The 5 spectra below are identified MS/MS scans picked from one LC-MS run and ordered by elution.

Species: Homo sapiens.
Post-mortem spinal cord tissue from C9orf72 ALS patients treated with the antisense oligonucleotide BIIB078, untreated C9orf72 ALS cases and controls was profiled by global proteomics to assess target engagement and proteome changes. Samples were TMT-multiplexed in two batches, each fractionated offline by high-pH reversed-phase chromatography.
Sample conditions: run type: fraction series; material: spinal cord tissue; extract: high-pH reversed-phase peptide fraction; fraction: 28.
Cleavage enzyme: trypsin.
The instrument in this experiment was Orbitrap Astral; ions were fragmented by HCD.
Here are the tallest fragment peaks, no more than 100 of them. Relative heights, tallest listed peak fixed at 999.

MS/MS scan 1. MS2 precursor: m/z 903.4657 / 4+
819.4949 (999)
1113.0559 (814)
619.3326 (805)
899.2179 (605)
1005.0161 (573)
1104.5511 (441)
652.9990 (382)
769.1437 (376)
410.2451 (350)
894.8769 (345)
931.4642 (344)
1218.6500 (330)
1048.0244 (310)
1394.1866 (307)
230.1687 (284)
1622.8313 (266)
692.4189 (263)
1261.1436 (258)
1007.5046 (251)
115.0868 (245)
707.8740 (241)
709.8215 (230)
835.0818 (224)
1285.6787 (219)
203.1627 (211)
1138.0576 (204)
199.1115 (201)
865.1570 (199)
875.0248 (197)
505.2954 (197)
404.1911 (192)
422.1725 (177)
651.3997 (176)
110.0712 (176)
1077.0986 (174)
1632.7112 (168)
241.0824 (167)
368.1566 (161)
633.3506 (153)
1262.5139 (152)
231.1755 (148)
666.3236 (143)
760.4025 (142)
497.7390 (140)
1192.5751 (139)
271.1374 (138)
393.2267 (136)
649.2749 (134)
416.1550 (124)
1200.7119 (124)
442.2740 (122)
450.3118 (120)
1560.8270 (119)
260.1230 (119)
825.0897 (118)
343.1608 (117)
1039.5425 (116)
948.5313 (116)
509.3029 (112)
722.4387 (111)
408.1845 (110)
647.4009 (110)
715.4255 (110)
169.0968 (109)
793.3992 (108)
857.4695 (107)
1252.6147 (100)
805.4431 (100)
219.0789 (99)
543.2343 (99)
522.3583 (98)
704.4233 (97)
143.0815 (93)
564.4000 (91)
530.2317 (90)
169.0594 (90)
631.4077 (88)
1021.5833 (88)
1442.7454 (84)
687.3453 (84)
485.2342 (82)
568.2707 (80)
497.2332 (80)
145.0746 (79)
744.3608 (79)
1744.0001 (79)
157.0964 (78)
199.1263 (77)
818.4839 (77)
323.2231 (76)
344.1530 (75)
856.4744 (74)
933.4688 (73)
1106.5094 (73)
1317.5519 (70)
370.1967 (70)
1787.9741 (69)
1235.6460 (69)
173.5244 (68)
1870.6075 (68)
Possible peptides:
#1 (+304.21)-AEGAATEEEGTPK(+304.21)ESEPQAAAEPAEAK(+304.21): 90%
Precursor error: -3.6 ppm
Share of listed intensity explained: 32%
Protein match: Brain acid soluble protein 1 (BASP1, P80723)
Protein positions: 26-52
Peak identities: {"522.3583": "y2+", "651.3997": "y3+", "722.4387": "y4+", "819.4949": "y5+", "410.2451": "y5++", "948.5313": "y6+", "505.2954": "b2+", "633.3506": "b4+", "805.4431": "b6+", "1192.5751": "b9+", "1005.0161": "b14++", "1113.0559": "b16++", "1261.1436": "b19++", "704.4233": "y4-H2O+", "793.3992": "y13-NH3++", "1039.5425": "b15-H2O++", "1104.5511": "b16-NH3++", "1252.6147": "b19-NH3++", "899.2179": "precursor-NH3++++", "343.1608": "internal AAAE", "568.2707": "internal PQAAAE", "631.4077": "internal TPK(+304.21)"}

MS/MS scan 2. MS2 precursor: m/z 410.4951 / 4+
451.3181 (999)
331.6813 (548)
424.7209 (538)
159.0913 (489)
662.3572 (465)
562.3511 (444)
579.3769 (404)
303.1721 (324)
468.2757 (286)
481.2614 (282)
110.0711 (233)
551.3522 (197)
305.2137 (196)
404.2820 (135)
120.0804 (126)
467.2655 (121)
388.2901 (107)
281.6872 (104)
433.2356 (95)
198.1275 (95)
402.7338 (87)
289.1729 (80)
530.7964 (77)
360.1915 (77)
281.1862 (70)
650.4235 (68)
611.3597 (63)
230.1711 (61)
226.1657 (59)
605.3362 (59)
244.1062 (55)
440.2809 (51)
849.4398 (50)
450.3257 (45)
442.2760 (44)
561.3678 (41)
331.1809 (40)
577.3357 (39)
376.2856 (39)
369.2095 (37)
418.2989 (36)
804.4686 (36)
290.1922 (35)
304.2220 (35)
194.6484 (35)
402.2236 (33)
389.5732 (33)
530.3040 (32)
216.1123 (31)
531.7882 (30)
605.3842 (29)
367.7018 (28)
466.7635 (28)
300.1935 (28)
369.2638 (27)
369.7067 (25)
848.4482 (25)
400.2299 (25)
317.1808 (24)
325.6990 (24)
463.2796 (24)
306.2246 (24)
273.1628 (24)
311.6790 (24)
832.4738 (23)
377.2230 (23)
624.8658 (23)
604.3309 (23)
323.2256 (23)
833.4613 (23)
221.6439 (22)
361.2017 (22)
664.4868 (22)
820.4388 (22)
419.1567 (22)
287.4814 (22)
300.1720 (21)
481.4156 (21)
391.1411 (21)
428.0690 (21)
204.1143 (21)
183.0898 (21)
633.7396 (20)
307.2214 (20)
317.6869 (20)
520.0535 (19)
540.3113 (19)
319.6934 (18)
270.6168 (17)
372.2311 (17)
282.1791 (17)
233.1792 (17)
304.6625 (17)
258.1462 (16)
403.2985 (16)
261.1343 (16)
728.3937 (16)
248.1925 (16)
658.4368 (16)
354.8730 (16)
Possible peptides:
#1 (+304.21)-YHGWIVQK(+304.21): 99%
Precursor error: -1.6 ppm
Share of listed intensity explained: 65%
Protein match: Glycolipid transfer protein (GLTP, Q9NZD2)
Protein positions: 139-146
Peak identities: {"451.3181": "y1+", "226.1657": "y1++", "579.3769": "y2+", "290.1922": "y2++", "468.2757": "b1+", "605.3362": "b2+", "303.1721": "b2++", "662.3572": "b3+", "331.6813": "b3++", "424.7209": "b4++", "481.2614": "b5++", "530.7964": "b6++", "561.3678": "y2-H2O+", "562.3511": "y2-NH3+", "440.2809": "a1+", "577.3357": "a2+", "216.1123": "internal GW-CO", "244.1062": "internal GW", "300.1720": "internal WI", "110.0711": "imm H", "159.0913": "imm W", "305.2137": "cleaved tag"}

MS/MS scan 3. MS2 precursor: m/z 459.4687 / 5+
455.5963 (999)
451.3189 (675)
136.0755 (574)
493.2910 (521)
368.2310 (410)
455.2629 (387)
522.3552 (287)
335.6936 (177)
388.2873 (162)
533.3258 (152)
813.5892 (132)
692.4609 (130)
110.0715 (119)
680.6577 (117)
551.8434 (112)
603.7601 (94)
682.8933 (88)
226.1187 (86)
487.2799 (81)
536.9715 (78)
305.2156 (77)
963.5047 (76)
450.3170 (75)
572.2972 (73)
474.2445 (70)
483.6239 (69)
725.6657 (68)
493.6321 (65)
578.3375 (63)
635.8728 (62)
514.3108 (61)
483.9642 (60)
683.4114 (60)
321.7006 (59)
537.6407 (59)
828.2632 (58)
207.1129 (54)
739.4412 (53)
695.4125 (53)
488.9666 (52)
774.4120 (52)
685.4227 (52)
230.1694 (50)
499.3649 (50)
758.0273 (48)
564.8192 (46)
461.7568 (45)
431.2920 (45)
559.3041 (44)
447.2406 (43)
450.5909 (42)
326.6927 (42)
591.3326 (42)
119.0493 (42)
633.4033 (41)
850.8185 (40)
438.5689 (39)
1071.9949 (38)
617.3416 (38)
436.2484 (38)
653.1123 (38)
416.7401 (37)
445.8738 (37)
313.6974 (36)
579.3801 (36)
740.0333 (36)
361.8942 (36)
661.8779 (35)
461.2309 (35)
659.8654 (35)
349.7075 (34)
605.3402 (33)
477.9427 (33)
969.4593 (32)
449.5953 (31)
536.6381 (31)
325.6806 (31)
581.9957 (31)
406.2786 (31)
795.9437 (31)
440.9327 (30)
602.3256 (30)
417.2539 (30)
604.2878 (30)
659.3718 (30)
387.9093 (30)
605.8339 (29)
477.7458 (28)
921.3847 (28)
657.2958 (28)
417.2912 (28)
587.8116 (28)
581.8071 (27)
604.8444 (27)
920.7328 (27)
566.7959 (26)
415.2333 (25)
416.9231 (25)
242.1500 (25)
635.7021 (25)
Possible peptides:
#1 (+304.21)-LDHK(+304.21)FDLMYAK(+304.21): 99%
Precursor error: -2.2 ppm
Share of listed intensity explained: 52%
Peak identities: {"451.3189": "y1+", "522.3552": "y2+", "685.4227": "y3+", "533.3258": "b2+", "335.6936": "b3++", "551.8434": "b4++", "368.2310": "b4+++", "417.2539": "b5+++", "682.8933": "b6++", "455.5963": "b6+++", "739.4412": "b7++", "493.2910": "b7+++", "536.9715": "b8+++", "591.3326": "b9+++", "587.8116": "y7-NH3++", "326.6927": "b3-H2O++", "795.9437": "b8-H2O++", "110.0715": "imm H", "136.0755": "imm Y", "305.2156": "cleaved tag"}

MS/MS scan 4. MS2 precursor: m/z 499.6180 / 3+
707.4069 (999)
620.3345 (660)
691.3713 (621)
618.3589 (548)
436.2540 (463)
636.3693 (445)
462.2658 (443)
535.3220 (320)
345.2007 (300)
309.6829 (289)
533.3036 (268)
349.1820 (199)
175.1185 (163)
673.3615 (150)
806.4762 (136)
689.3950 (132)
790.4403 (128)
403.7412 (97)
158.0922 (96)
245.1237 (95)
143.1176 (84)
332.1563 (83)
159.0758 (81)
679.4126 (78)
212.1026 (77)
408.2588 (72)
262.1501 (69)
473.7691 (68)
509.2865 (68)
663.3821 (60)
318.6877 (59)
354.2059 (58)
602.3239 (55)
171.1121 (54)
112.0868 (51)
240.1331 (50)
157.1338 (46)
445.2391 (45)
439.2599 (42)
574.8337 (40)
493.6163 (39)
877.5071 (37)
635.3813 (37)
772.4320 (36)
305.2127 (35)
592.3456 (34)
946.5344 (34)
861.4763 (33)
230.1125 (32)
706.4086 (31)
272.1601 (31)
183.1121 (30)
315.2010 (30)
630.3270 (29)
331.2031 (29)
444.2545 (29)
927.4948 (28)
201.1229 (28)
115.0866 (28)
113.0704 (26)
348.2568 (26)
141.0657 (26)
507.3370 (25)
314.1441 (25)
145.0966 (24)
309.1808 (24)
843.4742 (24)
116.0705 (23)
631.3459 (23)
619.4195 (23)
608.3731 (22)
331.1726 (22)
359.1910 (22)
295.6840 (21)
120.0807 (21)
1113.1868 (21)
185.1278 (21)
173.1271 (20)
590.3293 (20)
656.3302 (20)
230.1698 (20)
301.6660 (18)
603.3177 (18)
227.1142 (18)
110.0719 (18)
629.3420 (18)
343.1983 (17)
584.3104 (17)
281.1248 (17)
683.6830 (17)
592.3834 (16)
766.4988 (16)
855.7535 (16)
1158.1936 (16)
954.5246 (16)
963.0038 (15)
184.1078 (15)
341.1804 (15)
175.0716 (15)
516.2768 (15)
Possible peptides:
#1 (+304.21)-MVTAVASALSSR: 99%
Precursor error: -2.1 ppm
Share of listed intensity explained: 79%
Protein match: Hemoglobin subunit gamma-1 (HBG1, P69891)
Protein positions: 134-145
Peak identities: {"175.1185": "y1+", "262.1501": "y2+", "349.1820": "y3+", "462.2658": "y4+", "533.3036": "y5+", "620.3345": "y6+", "691.3713": "y7+", "790.4403": "y8+", "861.4763": "y9+", "436.2540": "b1+", "535.3220": "b2+", "636.3693": "b3+", "707.4069": "b4+", "806.4762": "b5+", "877.5071": "b6+", "158.0922": "y1-NH3+", "245.1237": "y2-NH3+", "331.1726": "y3-H2O+", "332.1563": "y3-NH3+", "444.2545": "y4-H2O+", "445.2391": "y4-NH3+", "516.2768": "y5-NH3+", "602.3239": "y6-H2O+", "301.6660": "y6-H2O++", "673.3615": "y7-H2O+", "772.4320": "y8-H2O+", "843.4742": "y9-H2O+", "618.3589": "b3-H2O+", "689.3950": "b4-H2O+", "946.5344": "b7-H2O+", "408.2588": "a1+", "608.3731": "a3+", "679.4126": "a4+", "493.6163": "precursor-H2O+++", "141.0657": "internal AS-H2O", "143.1176": "internal AV-CO", "157.1338": "internal AL-CO", "159.0758": "internal AS", "171.1121": "internal AV", "173.1271": "internal VT-CO", "175.0716": "internal SS", "183.1121": "internal VT-H2O", "185.1278": "internal AL", "201.1229": "internal VT", "212.1026": "internal ASA-H2O", "230.1125": "internal ASA", "272.1601": "internal VTA", "343.1983": "internal TAVA", "359.1910": "internal SALS", "112.0868": "imm R-NH3", "305.2127": "cleaved tag"}

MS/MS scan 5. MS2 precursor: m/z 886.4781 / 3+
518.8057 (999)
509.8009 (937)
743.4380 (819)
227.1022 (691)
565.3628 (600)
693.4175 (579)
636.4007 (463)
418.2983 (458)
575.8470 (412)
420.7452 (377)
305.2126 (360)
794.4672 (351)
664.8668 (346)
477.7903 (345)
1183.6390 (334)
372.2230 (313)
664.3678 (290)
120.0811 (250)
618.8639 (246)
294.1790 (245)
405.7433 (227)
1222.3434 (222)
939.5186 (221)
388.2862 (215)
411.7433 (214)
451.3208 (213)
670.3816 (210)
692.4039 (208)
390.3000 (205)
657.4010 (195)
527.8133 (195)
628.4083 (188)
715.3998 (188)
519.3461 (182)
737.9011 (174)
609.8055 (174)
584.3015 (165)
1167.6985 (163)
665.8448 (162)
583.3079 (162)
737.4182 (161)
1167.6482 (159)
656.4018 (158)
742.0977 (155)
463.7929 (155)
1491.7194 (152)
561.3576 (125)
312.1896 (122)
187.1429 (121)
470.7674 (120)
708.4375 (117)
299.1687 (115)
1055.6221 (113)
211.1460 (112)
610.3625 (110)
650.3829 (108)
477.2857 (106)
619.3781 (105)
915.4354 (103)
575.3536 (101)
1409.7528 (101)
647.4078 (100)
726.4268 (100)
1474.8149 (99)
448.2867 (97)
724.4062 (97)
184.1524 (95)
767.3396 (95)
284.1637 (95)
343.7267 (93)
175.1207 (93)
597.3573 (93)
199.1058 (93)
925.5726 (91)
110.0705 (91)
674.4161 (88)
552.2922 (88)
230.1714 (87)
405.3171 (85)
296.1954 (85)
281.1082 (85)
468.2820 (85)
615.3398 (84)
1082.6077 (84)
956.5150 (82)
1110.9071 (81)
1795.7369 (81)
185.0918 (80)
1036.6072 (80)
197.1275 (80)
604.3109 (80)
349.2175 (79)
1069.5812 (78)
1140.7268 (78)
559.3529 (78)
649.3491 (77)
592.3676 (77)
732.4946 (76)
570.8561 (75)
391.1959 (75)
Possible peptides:
#1 (+304.21)-ITHSPLTIC(+57.02)FPEYTGANK(+304.21): 99%
Precursor error: -2.1 ppm
Share of listed intensity explained: 55%
Protein match: Guanine nucleotide-binding protein G(i) subunit alpha-2 (GNAI2, P04899)
Protein positions: 279-296
Peak identities: {"451.3208": "y1+", "565.3628": "y2+", "636.4007": "y3+", "693.4175": "y4+", "794.4672": "y5+", "1183.6390": "y8+", "665.8448": "y9++", "418.2983": "b1+", "519.3461": "b2+", "656.4018": "b3+", "743.4380": "b4+", "372.2230": "b4++", "420.7452": "b5++", "477.2857": "b6++", "527.8133": "b7++", "1167.6985": "b8+", "664.3678": "b9++", "1474.8149": "b10+", "737.9011": "b10++", "619.3781": "y3-NH3+", "939.5186": "y6-H2O+", "583.3079": "y8-H2O++", "411.7433": "b5-H2O++", "468.2820": "b6-H2O++", "1036.6072": "b7-H2O+", "518.8057": "b7-H2O++", "575.3536": "b8-H2O++", "390.3000": "a1+", "628.4083": "a3+", "185.0918": "internal SP", "199.1058": "internal PE-CO", "227.1022": "internal PE", "294.1790": "internal PLT-H2O", "312.1896": "internal PLT", "110.0705": "imm H", "120.0811": "imm F", "305.2126": "cleaved tag", "664.8668": "b9++ isotope"}